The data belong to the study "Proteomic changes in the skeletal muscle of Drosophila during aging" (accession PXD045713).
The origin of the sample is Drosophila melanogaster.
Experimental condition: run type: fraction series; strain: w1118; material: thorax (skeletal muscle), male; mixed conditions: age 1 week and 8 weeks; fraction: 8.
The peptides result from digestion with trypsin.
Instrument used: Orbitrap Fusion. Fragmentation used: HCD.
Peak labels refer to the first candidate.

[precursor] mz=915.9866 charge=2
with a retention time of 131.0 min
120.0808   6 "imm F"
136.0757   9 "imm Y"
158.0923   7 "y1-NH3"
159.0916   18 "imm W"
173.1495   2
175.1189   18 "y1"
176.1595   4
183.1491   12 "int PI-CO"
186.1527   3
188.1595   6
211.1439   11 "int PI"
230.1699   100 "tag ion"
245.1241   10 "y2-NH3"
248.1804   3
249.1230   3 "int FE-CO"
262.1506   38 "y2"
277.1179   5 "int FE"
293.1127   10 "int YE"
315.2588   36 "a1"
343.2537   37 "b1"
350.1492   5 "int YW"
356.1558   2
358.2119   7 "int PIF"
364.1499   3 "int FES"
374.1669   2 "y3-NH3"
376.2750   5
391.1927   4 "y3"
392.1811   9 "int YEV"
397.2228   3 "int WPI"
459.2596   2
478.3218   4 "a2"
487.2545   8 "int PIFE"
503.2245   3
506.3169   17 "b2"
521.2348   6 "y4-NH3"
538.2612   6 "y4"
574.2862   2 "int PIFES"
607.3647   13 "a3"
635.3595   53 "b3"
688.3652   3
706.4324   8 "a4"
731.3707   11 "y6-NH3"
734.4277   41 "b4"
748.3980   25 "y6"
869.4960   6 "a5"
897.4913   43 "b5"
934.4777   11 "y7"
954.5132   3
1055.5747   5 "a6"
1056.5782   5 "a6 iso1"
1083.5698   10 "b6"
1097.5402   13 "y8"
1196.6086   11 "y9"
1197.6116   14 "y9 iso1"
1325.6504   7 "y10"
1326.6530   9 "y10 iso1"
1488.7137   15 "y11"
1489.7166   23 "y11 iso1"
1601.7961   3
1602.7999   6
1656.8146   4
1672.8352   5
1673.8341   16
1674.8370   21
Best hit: [TMT6plex]-IYEVYWPIFESR - very strong
Formula: C87[13C]4H128N17[15N]O22 | Error: +1.7 ppm | Intensity explained: 89% | Protein's organism: Drosophila melanogaster | Neutral mass: 1829.959 Da